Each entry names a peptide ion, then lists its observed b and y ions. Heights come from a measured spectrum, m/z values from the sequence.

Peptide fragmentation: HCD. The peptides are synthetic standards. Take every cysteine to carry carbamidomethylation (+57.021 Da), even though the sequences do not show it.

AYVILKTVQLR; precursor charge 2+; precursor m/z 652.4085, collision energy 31
175.119 10 y1
235.108 71 b2
288.203 4 y2
334.176 100 b3
372.740 8 y6(2+)
416.262 8 y3
429.282 10 y7(2+)
447.260 38 b4
485.824 34 y8(2+)
515.330 15 y4
535.358 46 y9(2+)
560.344 9 b5
616.378 70 y5
616.890 9 y10(2+)
688.439 1 b6
744.473 87 y6
789.487 4 b7
857.557 84 y7
970.641 46 y8
1069.709 15 y9

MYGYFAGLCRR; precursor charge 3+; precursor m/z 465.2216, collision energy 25
295.111 4 b2
352.133 1 b3
440.235 4 y7(2+)
521.766 4 y8(2+)
550.277 100 y9(2+)
631.809 69 y10(2+)

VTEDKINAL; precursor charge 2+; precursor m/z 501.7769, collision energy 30
132.102 100 y1
201.123 95 b2
203.139 23 y2
317.182 8 y3
330.166 4 b3
452.243 16 y8(2+)
673.388 41 y6
800.415 11 b7
802.430 87 y7
871.452 20 b8
903.478 64 y8

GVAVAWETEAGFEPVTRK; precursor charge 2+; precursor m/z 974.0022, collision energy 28
147.113 6 y1
157.097 15 b2
228.134 100 b3
303.214 4 y2
327.203 39 b4
398.240 44 b5
404.262 13 y3
584.319 26 b6
600.383 79 y5
617.825 7 y11(2+)
713.362 20 b7
729.425 24 y6
775.386 32 y13(2+)
810.904 38 y14(2+)
814.409 5 b8
860.439 32 y15(2+)
876.494 20 y7
895.957 35 y16(2+)
900.949 5 b17(2+)
933.515 75 y8
943.452 10 b9
945.491 5 y17(2+)
1004.552 65 y9
1014.489 5 b10
1133.595 32 y10
1218.579 7 b12
1234.643 86 y11
1347.622 7 b13
1363.685 88 y12
1549.765 70 y13
1620.802 64 y14
1800.891 5 b17

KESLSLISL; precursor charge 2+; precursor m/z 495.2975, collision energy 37
132.102 66 y1
219.134 100 y2
258.145 10 b2
345.177 9 b3
458.261 12 b4
545.293 18 b5
658.377 45 b6
771.461 8 b7
858.493 1 b8

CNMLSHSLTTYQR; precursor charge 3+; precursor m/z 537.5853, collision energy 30
175.119 17 y1
275.081 49 b2
284.148 3 y4(2+)
303.178 13 y2
334.672 4 y5(2+)
372.152 11 b6(2+)
406.121 21 b3
415.668 16 b7(2+)
466.241 28 y3
503.259 38 y8(2+)
546.775 49 y9(2+)
567.289 63 y4
603.317 33 y10(2+)
668.336 100 y5
668.838 58 y11(2+)
725.859 32 y12(2+)
781.420 42 y6
868.452 70 y7
1005.511 12 y8

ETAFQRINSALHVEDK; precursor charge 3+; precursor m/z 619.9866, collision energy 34
147.113 53 y1
231.098 26 b2
262.140 75 y2
302.135 7 b3
314.158 46 y5(2+)
367.185 2 b6(2+)
370.701 13 y6(2+)
391.182 45 y3
406.219 5 y7(2+)
449.735 7 y8(2+)
490.251 77 y4
506.757 10 y9(2+)
627.310 86 y5
641.349 25 y11(2+)
684.855 9 b12(2+)
705.378 55 y12(2+)
733.363 6 b6
734.389 9 b13(2+)
740.394 41 y6
778.913 72 y13(2+)
811.431 16 y7
814.431 100 y14(2+)
846.447 5 b7
856.424 13 b15(2+)
864.955 18 y15(2+)
898.463 17 y8
1012.506 22 y9
1118.559 7 b10
1125.590 5 y10
1231.643 10 b11

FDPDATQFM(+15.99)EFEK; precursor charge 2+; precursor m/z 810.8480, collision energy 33
147.113 28 y1
263.103 36 b2
276.155 20 y2
360.155 6 b3
423.224 34 y3
475.182 3 b4
487.718 2 y7(2+)
538.242 2 y8(2+)
546.219 18 b5
552.266 28 y4
647.267 6 b6
679.800 100 y11(2+)
699.302 33 y5
737.314 4 y12(2+)
775.326 5 b7
846.370 65 y6
922.394 2 b8
974.429 38 y7
1075.476 55 y8
1146.514 44 y9
1261.541 37 y10
1358.593 21 y11
1473.620 2 y12

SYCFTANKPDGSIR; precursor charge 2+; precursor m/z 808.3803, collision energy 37
175.119 23 y1
251.103 18 b2
288.203 4 y2
375.235 3 y3
386.719 2 y7(2+)
411.133 26 b3
432.257 100 y4
547.283 14 y5
603.317 3 y11(2+)
644.336 72 y6
659.249 2 b5
683.333 4 y12(2+)
772.431 17 y7
886.474 30 y8
957.511 37 y9
1058.559 40 y10
1205.627 24 y11
1365.658 11 y12

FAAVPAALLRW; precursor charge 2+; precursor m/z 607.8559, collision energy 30
205.097 4 y1
219.113 26 b2
290.150 66 b3
389.218 7 b4
413.750 18 y7(2+)
474.282 2 y3
587.366 2 y4
658.404 3 y5
729.441 3 y6
826.493 100 y7
925.562 3 y8
996.599 8 y9

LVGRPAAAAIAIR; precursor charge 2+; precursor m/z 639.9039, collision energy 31
175.119 67 y1
213.160 12 b2
288.203 6 y2
404.245 9 b9(2+)
426.282 50 b4
427.266 10 y9(2+)
460.787 7 b10(2+)
496.306 6 b11(2+)
533.828 6 y11(2+)
685.436 7 y7
807.484 16 b9
853.525 100 y9
920.568 17 b10
991.605 22 b11
1104.689 17 b12